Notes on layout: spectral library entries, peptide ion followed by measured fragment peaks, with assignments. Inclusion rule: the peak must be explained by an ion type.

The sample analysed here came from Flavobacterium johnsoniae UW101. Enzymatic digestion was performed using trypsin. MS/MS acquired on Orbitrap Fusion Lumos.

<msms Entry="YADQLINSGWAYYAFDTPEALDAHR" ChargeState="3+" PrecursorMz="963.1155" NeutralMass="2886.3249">
<ms2>
  <pt mz="159.091" abundance="1351" assignment="W immonium"/>
  <pt mz="175.118" abundance="2015" assignment="y1"/>
  <pt mz="207.112" abundance="2388" assignment="a2"/>
  <pt mz="235.107" abundance="2825" assignment="b2"/>
  <pt mz="244.092" abundance="1880" assignment="int. DQ"/>
  <pt mz="299.139" abundance="599" assignment="int. YY-28"/>
  <pt mz="312.177" abundance="607" assignment="y2"/>
  <pt mz="315.129" abundance="892" assignment="int. ADQ"/>
  <pt mz="327.133" abundance="620" assignment="int. YY"/>
  <pt mz="350.134" abundance="1613" assignment="b3"/>
  <pt mz="357.177" abundance="1006" assignment="int. DQL"/>
  <pt mz="383.215" abundance="4236" assignment="y3"/>
  <pt mz="428.215" abundance="620" assignment="int. ADQL"/>
  <pt mz="454.733" abundance="908" assignment="y8^2+"/>
  <pt mz="478.194" abundance="967" assignment="b4"/>
  <pt mz="498.242" abundance="1089" assignment="y4"/>
  <pt mz="563.283" abundance="848" assignment="a5"/>
  <pt mz="591.277" abundance="1077" assignment="b5"/>
  <pt mz="611.325" abundance="892" assignment="y5"/>
  <pt mz="682.363" abundance="2722" assignment="y6"/>
  <pt mz="811.405" abundance="1383" assignment="y7"/>
  <pt mz="908.459" abundance="10000" assignment="y8"/>
  <pt mz="1009.505" abundance="5679" assignment="y9"/>
  <pt mz="1124.532" abundance="4211" assignment="y10"/>
  <pt mz="1219.573" abundance="836" assignment="b11"/>
  <pt mz="1271.601" abundance="4504" assignment="y11"/>
  <pt mz="1324.630" abundance="598" assignment="y12-18"/>
  <pt mz="1325.627" abundance="783" assignment="y12-18 isotope"/>
  <pt mz="1342.637" abundance="4263" assignment="y12"/>
  <pt mz="1505.701" abundance="2166" assignment="y13"/>
  <pt mz="1506.703" abundance="2321" assignment="y13 isotope"/>
  <pt mz="1668.763" abundance="1220" assignment="y14"/>
  <pt mz="1739.801" abundance="737" assignment="y15"/>
</ms2>
</msms>
Assignment confidence: 0.99

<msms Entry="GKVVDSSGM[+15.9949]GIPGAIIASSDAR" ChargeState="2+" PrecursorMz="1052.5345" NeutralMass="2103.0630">
<ms2>
  <pt mz="175.118" abundance="450" assignment="y1"/>
  <pt mz="186.123" abundance="1174" assignment="b2"/>
  <pt mz="246.155" abundance="2590" assignment="y2"/>
  <pt mz="257.196" abundance="290" assignment="a3"/>
  <pt mz="267.180" abundance="930" assignment="b3-18"/>
  <pt mz="285.191" abundance="940" assignment="b3"/>
  <pt mz="361.182" abundance="312" assignment="y3"/>
  <pt mz="384.259" abundance="533" assignment="b4"/>
  <pt mz="499.285" abundance="556" assignment="b5"/>
  <pt mz="535.247" abundance="442" assignment="y5"/>
  <pt mz="606.282" abundance="555" assignment="y6"/>
  <pt mz="719.368" abundance="636" assignment="y7"/>
  <pt mz="832.449" abundance="646" assignment="y8"/>
  <pt mz="870.427" abundance="309" assignment="b10-64"/>
  <pt mz="960.507" abundance="412" assignment="y10"/>
  <pt mz="983.512" abundance="1046" assignment="b11-64"/>
  <pt mz="1019.517" abundance="576" assignment="a11"/>
  <pt mz="1029.493" abundance="298" assignment="b11-18"/>
  <pt mz="1039.552" abundance="358" assignment="y11-18"/>
  <pt mz="1047.510" abundance="925" assignment="b11"/>
  <pt mz="1057.559" abundance="10000" assignment="y11"/>
  <pt mz="1170.647" abundance="289" assignment="y12"/>
  <pt mz="1227.662" abundance="1353" assignment="y13"/>
  <pt mz="1310.701" abundance="665" assignment="y14-64"/>
  <pt mz="1367.718" abundance="889" assignment="y15-64"/>
  <pt mz="1454.750" abundance="826" assignment="y16-64"/>
  <pt mz="1541.784" abundance="941" assignment="y17-64"/>
  <pt mz="1605.790" abundance="501" assignment="y17"/>
  <pt mz="1656.810" abundance="675" assignment="y18-64"/>
  <pt mz="1657.807" abundance="872" assignment="y18-64 isotope"/>
  <pt mz="1755.872" abundance="334" assignment="y19-64"/>
  <pt mz="1756.890" abundance="408" assignment="y19-64 isotope"/>
</ms2>
</msms>
Assignment confidence: 0.99

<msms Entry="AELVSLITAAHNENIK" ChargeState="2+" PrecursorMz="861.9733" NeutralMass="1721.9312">
<ms2>
  <pt mz="173.092" abundance="1387" assignment="a2"/>
  <pt mz="201.087" abundance="9282" assignment="b2"/>
  <pt mz="282.181" abundance="1248" assignment="int. LVS-18"/>
  <pt mz="286.176" abundance="930" assignment="a3"/>
  <pt mz="300.192" abundance="1131" assignment="int. LVS"/>
  <pt mz="314.172" abundance="10000" assignment="b3"/>
  <pt mz="385.245" abundance="1071" assignment="a4"/>
  <pt mz="413.240" abundance="1311" assignment="b4"/>
  <pt mz="482.262" abundance="1075" assignment="b5-18"/>
  <pt mz="500.272" abundance="1271" assignment="b5"/>
  <pt mz="503.283" abundance="826" assignment="y4"/>
  <pt mz="595.345" abundance="1400" assignment="b6-18"/>
  <pt mz="613.356" abundance="984" assignment="b6"/>
  <pt mz="617.326" abundance="2744" assignment="y5"/>
  <pt mz="737.360" abundance="1015" assignment="y6-17"/>
  <pt mz="754.385" abundance="4236" assignment="y6"/>
  <pt mz="825.422" abundance="3833" assignment="y7"/>
  <pt mz="896.459" abundance="3943" assignment="y8"/>
  <pt mz="980.484" abundance="1138" assignment="y9-17"/>
  <pt mz="997.507" abundance="9951" assignment="y9"/>
  <pt mz="1110.591" abundance="8154" assignment="y10"/>
  <pt mz="1223.676" abundance="3008" assignment="y11"/>
  <pt mz="1292.695" abundance="928" assignment="y12-18"/>
  <pt mz="1293.684" abundance="1165" assignment="y12-17"/>
  <pt mz="1310.706" abundance="8330" assignment="y12"/>
  <pt mz="1409.772" abundance="1473" assignment="y13"/>
</ms2>
</msms>
Assignment confidence: 0.99

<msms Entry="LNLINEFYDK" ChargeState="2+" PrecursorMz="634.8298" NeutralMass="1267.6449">
<ms2>
  <pt mz="120.080" abundance="1298" assignment="F immonium"/>
  <pt mz="129.102" abundance="1434" assignment="y1-18"/>
  <pt mz="130.086" abundance="842" assignment="y1-17"/>
  <pt mz="147.113" abundance="847" assignment="y1"/>
  <pt mz="200.139" abundance="3325" assignment="a2"/>
  <pt mz="211.108" abundance="2122" assignment="b2-17"/>
  <pt mz="228.135" abundance="10000" assignment="b2"/>
  <pt mz="262.140" abundance="1096" assignment="y2"/>
  <pt mz="341.219" abundance="2637" assignment="b3"/>
  <pt mz="391.162" abundance="1488" assignment="int. NEF"/>
  <pt mz="425.204" abundance="1792" assignment="y3"/>
  <pt mz="572.271" abundance="1710" assignment="y4"/>
  <pt mz="701.313" abundance="1153" assignment="y5"/>
  <pt mz="815.358" abundance="5576" assignment="y6"/>
  <pt mz="928.441" abundance="5942" assignment="y7"/>
  <pt mz="1041.528" abundance="3533" assignment="y8"/>
</ms2>
</msms>
Assignment confidence: 0.99

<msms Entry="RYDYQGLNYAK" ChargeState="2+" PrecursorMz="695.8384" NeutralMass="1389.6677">
<ms2>
  <pt mz="129.102" abundance="4936" assignment="y1-18"/>
  <pt mz="130.085" abundance="2349" assignment="y1-17"/>
  <pt mz="136.075" abundance="6228" assignment="Y immonium"/>
  <pt mz="147.112" abundance="4430" assignment="y1"/>
  <pt mz="218.149" abundance="3307" assignment="y2"/>
  <pt mz="228.133" abundance="524" assignment="int. LN"/>
  <pt mz="381.212" abundance="1798" assignment="y3"/>
  <pt mz="392.173" abundance="735" assignment="b6^2+"/>
  <pt mz="435.198" abundance="2361" assignment="b3"/>
  <pt mz="495.256" abundance="993" assignment="y4"/>
  <pt mz="587.272" abundance="852" assignment="b9^2+"/>
  <pt mz="598.259" abundance="731" assignment="b4"/>
  <pt mz="686.833" abundance="565" assignment="prec-18^2+"/>
  <pt mz="687.328" abundance="2392" assignment="prec-17^2+"/>
  <pt mz="726.318" abundance="1950" assignment="b5"/>
  <pt mz="766.314" abundance="1003" assignment="b6-17"/>
  <pt mz="783.340" abundance="4319" assignment="b6"/>
  <pt mz="868.429" abundance="1982" assignment="a7"/>
  <pt mz="896.424" abundance="3307" assignment="b7"/>
  <pt mz="956.479" abundance="596" assignment="y8"/>
  <pt mz="982.469" abundance="549" assignment="a8"/>
  <pt mz="993.444" abundance="955" assignment="b8-17"/>
  <pt mz="1010.466" abundance="10000" assignment="b8"/>
  <pt mz="1145.532" abundance="2819" assignment="a9"/>
  <pt mz="1173.529" abundance="3228" assignment="b9"/>
  <pt mz="1216.575" abundance="2165" assignment="a10"/>
  <pt mz="1244.565" abundance="1846" assignment="b10"/>
</ms2>
</msms>
Assignment confidence: 0.99

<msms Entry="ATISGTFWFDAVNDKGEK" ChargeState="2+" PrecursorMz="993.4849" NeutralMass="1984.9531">
<ms2>
  <pt mz="159.092" abundance="1442" assignment="W immonium"/>
  <pt mz="173.092" abundance="1844" assignment="b2"/>
  <pt mz="201.124" abundance="1904" assignment="int. IS"/>
  <pt mz="268.166" abundance="3801" assignment="b3-18"/>
  <pt mz="333.178" abundance="4170" assignment="y3"/>
  <pt mz="461.273" abundance="4070" assignment="y4"/>
  <pt mz="513.265" abundance="1495" assignment="b6-18"/>
  <pt mz="576.300" abundance="2908" assignment="y5"/>
  <pt mz="690.342" abundance="6553" assignment="y6"/>
  <pt mz="789.416" abundance="2061" assignment="y7"/>
  <pt mz="860.448" abundance="3687" assignment="y8"/>
  <pt mz="975.476" abundance="6479" assignment="y9"/>
  <pt mz="1122.544" abundance="10000" assignment="y10"/>
  <pt mz="1308.621" abundance="9956" assignment="y11"/>
  <pt mz="1455.691" abundance="2307" assignment="y12"/>
  <pt mz="1456.701" abundance="2473" assignment="y12 isotope"/>
  <pt mz="1613.762" abundance="2356" assignment="y14"/>
</ms2>
</msms>
Assignment confidence: 0.99